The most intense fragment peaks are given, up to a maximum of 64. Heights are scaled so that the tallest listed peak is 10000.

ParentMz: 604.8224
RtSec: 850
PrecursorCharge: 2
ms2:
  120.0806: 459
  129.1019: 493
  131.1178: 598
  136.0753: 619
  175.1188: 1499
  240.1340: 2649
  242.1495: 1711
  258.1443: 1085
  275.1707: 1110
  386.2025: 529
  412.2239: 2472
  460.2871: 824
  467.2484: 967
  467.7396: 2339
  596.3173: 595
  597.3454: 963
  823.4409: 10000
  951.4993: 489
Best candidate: GSIQPEHTLAR
Conf.: low, 50%
Close rivals: GSLQPEHTLAR, low, 50%
Measured neutral mass: 1207.630 Da
Fragment annotation under the best match: 175.1188 is y1 | 240.1340 is b3-H2O | 242.1495 is int IQ | 258.1443 is b3 | 386.2025 is b4 | 412.2239 is y7++ | 460.2871 is y4 | 467.2484 is y8-H2O++ | 467.7396 is y8-NH3++ | 597.3454 is y5 | 823.4409 is y7 | 951.4993 is y8

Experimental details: Experimental condition: material: biological traces on historical clothing; extract: SDS-PAGE single band, trypsin digest. Digestion was done with trypsin. Spectra from Orbitrap Astral.